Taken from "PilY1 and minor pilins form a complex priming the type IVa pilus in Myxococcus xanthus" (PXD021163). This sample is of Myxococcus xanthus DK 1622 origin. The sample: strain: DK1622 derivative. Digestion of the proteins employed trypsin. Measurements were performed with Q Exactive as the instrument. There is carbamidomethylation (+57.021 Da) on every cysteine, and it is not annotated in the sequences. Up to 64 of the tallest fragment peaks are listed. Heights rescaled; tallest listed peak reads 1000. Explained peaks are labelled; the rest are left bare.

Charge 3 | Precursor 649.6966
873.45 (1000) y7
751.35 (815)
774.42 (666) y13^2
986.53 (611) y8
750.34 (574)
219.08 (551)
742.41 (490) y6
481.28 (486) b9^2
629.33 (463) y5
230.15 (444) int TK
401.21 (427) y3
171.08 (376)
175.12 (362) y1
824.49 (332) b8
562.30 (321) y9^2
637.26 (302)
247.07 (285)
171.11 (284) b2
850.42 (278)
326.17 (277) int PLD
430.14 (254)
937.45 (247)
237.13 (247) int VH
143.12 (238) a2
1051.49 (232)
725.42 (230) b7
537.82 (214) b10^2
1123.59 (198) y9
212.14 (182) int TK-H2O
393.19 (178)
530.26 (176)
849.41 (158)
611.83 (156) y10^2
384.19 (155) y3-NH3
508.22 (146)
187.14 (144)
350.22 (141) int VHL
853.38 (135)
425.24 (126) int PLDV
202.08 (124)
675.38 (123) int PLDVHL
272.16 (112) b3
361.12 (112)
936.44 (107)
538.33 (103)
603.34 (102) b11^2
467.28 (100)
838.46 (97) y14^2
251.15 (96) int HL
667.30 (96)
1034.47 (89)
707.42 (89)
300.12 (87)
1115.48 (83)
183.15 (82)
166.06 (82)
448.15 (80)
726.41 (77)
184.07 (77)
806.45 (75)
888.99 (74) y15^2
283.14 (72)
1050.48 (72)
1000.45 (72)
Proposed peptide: VATKPLDVHLMIVEPER (confidence 99%)
Modified residues: none; Elemental formula: C87H147N23O25S; Calculated monoisotopic mass: 1946.0659 Da; Error: +1.1 ppm; Intensity explained: 57%; Cleavages seen: 11 of 16; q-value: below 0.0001; Protein: Ribulose-phosphate 3-epimerase (rpe, Q1CYV1); Location: 61-77; Order not fixed by the main ion series: V1-A2, P5-D7, V13-E14, P15-E16
Likely interfering peptide: DMNSVIEDMSR, charge 2, m/z 648.78; its peaks: b2 (247.07); b3 (361.12); y3 (393.19); b4 (448.15); y4 (508.22); y5 (637.26); y6 (750.34); y7 (849.41); y8 (936.44); y9 (1050.48)